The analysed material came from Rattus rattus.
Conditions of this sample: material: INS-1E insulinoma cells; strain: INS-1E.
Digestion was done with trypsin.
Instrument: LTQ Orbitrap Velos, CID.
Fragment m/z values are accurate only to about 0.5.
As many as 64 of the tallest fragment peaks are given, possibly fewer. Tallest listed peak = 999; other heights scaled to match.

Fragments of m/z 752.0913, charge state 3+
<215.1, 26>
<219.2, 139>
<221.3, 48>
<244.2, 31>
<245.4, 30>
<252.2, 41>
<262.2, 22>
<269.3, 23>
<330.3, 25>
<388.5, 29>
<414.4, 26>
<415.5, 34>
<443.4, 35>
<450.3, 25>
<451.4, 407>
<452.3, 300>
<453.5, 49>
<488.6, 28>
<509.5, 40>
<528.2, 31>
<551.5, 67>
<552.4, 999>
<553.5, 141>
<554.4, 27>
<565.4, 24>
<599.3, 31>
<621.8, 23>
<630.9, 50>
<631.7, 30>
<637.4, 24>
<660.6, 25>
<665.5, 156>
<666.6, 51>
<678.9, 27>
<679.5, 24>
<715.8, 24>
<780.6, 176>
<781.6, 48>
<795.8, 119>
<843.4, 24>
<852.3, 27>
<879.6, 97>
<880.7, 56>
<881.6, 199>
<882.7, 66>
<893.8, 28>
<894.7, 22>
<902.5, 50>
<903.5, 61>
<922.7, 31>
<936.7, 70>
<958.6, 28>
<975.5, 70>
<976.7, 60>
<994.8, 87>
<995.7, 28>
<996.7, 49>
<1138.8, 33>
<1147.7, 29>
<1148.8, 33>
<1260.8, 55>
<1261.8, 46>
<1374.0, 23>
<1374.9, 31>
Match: (itraq8)-FGPDGTGPNILTDITK(itraq8)
Match probability: 0.99
Other candidates: -
Elemental formula: C87[13C]14H164N24[15N]2O31 | Theoretical neutral mass: 2253.2466 Da | Mass error: +2.4 ppm | Bonds covered: 10 of 15
Marked peaks: 451.4 y1 | 552.4 y2 | 665.5 y3 | 780.6 y4 | 881.6 y5 | 994.8 y6 | 509.5 b2 | 879.6 b6 | 936.7 b7 | 1147.7 b9 | 1260.8 b10 | 630.9 b10^2+ | 1374.0 b11 | 795.8 b13^2+ | 553.5 y2 iso1 | 666.6 y3 iso1 | 781.6 y4 iso1 | 880.7 b6 iso1 | 882.7 y5 iso1 | 995.7 y6 iso1 | 1261.8 b10 iso1